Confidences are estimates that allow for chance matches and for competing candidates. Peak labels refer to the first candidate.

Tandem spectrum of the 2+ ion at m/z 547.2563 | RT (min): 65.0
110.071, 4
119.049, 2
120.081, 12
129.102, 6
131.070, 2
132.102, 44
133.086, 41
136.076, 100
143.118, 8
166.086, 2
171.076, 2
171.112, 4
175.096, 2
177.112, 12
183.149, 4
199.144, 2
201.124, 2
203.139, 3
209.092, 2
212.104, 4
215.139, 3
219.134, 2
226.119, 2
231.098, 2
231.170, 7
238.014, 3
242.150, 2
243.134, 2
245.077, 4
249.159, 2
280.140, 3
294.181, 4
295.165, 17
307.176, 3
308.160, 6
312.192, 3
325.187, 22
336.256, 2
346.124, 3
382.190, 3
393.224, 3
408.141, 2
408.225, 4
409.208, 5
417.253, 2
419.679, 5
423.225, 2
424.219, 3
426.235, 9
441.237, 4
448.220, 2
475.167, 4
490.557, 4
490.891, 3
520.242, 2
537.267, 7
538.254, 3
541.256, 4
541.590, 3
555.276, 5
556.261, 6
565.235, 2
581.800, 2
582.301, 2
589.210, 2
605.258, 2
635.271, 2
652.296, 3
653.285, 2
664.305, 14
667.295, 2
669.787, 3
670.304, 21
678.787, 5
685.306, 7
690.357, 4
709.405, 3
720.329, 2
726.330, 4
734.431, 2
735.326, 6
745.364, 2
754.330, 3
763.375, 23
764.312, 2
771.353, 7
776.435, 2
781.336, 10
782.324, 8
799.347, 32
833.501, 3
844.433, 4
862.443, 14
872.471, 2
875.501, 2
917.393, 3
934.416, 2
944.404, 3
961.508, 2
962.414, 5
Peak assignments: 132.102 -> y(1) +L | 295.165 -> y(2) +Y | 212.104 -> b(2) +NP | 325.187 -> b(3) +I | 426.235 -> b(4) +T | 555.276 -> b(5) +E | 670.304 -> b(6) +D | 799.347 -> b(7) +E | 962.414 -> b(8) +Y | 307.176 -> b(3)-H2O | 308.160 -> b(3)-NH3 | 408.225 -> b(4)-H2O | 409.208 -> b(4)-NH3 | 537.267 -> b(5)-H2O | 652.296 -> b(6)-H2O | 781.336 -> b(7)-H2O | 782.324 -> b(7)-NH3 | 944.404 -> b(8)-H2O | 771.353 -> a(7) | 934.416 -> a(8) | 538.254 -> parent-H2O^2+ | 215.139 -> int IT | 231.098 -> int TE | 245.077 -> int ED | 294.181 -> int PIT-H2O | 312.192 -> int PIT | 346.124 -> int TED | 408.141 -> int DEY | 441.237 -> int PITE | 475.167 -> int TEDE | 556.261 -> int PITED | 685.306 -> int PITEDE | 136.076 -> imm Y
Candidate peptides: {"NPITEDEYL": 0.99}
Theoretical neutral mass: 1092.4975 Da | Mass error: +0.5 ppm | Matched intensity: 55% | Cleavages seen: 7 of 8 | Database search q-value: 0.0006 | Protein: Guanylate-binding protein 4 (GBP4, Q96PP9) | Residues: 207-215

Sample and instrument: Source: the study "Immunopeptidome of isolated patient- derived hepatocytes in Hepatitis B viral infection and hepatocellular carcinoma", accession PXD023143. Material from Homo sapiens was analysed. Sample details: extract: HLA-I bound peptides (immunoprecipitation). No protease was used to prepare these peptides. Fragmentation was carried out by HCD, with Orbitrap Fusion Lumos as the instrument.